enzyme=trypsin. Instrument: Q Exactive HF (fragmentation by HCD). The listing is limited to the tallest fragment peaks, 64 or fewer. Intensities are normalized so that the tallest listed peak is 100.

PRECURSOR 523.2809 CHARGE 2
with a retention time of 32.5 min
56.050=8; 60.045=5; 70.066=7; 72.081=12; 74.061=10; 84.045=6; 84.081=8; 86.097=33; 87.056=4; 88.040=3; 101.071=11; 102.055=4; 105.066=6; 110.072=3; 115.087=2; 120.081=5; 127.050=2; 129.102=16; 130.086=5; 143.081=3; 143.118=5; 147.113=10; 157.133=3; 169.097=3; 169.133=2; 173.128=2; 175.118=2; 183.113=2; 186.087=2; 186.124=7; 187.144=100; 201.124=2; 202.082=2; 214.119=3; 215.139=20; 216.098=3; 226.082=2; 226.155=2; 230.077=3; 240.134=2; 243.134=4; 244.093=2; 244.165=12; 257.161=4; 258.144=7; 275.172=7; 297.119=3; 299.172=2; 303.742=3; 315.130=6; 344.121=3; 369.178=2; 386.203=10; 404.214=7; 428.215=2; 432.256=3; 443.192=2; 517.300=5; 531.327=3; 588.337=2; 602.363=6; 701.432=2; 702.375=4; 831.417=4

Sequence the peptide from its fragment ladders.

In neutral form, the 2+ precursor at m/z 523.2809 has a mass of 1044.547 Da.

y ladder, starting at 19.018 for water plus a proton, read from the C-terminus:
y1 147.113: +128.095 = K
y2 275.172: +128.059 = Q
y3 404.214: +129.042 = E
y4 517.300: +113.086 = L/I
y5 588.337: +71.037 = A
y6 702.375: +114.038 = N
y7 831.417: +129.042 = E
Going from the last y ion to the whole peptide (MH+): 214.14 = a gap consistent with L/I + T

From these steps alone: [214.14 Da]ENALEQK. L is written for L/I.

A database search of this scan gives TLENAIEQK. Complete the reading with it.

TL weighs 214.132, for the gap of 214.14.
The peptide's calculated mass is 1044.545 Da.

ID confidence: 99%
Fragment assignments:
* 147.113 = y1
* 275.172 = y2
* 404.214 = y3
* 517.300 = y4
* 588.337 = y5
* 702.375 = y6
* 831.417 = y7
* 215.139 = b2
* 129.102 = y1-H2O
* 130.086 = y1-NH3
* 257.161 = y2-H2O
* 258.144 = y2-NH3
* 386.203 = y3-H2O
* 74.061 = a1
* 187.144 = a2
* 186.087 = int. NA
* 216.098 = int. EN-CO
* 226.082 = int. EN-H2O
* 243.134 = int. LE
* 244.093 = int. EN
* 297.119 = int. ENA-H2O
* 299.172 = int. NAI
* 315.130 = int. ENA
* 428.215 = int. LENA
* 84.045 = E-H2O immonium
* 84.081 = K-NH3 immonium
* 86.097 = L/I immonium
* 87.056 = N immonium
* 101.071 = Q immonium
* 102.055 = E immonium